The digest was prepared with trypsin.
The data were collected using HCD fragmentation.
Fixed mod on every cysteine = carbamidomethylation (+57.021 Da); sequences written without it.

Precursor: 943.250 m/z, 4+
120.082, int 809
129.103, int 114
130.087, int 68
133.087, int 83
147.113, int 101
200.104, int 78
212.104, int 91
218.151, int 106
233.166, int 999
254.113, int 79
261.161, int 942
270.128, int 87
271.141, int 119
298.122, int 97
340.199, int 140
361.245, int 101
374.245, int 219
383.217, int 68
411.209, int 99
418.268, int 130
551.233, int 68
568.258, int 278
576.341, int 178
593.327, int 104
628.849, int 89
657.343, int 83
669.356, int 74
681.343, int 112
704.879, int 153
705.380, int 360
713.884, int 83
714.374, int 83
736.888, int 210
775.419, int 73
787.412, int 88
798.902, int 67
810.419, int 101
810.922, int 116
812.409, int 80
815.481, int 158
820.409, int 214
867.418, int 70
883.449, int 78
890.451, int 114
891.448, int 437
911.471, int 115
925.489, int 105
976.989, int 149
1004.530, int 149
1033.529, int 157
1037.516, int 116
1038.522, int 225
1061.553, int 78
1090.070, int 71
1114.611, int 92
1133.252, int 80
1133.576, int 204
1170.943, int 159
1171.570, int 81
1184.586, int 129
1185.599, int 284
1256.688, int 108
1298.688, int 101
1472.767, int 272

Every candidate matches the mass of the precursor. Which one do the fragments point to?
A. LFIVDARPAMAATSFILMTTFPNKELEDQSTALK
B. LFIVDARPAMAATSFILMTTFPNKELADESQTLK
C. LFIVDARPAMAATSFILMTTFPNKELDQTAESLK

The answer is B. The counts of b and y ions that match are 20 for A, 24 for B and 20 for C.

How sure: 99%
Assignments:
imm F	120.082
y1-18	129.103
y1-17	130.087
y1	147.113
PN internal	212.104
a2	233.166
b2	261.161
PNK internal	340.199
y3	361.245
b3	374.245
y5	576.341
b11^2	593.327
b12^2	628.849
y6	705.380
b14-18^2	713.884
b14-17^2	714.374
y13^2	736.888
b15-18^2	787.412
y14^2	810.419
y14^2 13C	810.922
b7	815.481
y7	820.409
y8	891.448
y16^2	911.471
y17^2	976.989
y9	1004.530
y18^2	1033.529
y29^3	1061.553
y19^2	1090.070
b10	1114.611
y10	1133.576
b32^3	1170.943
b12	1256.688
y13	1472.767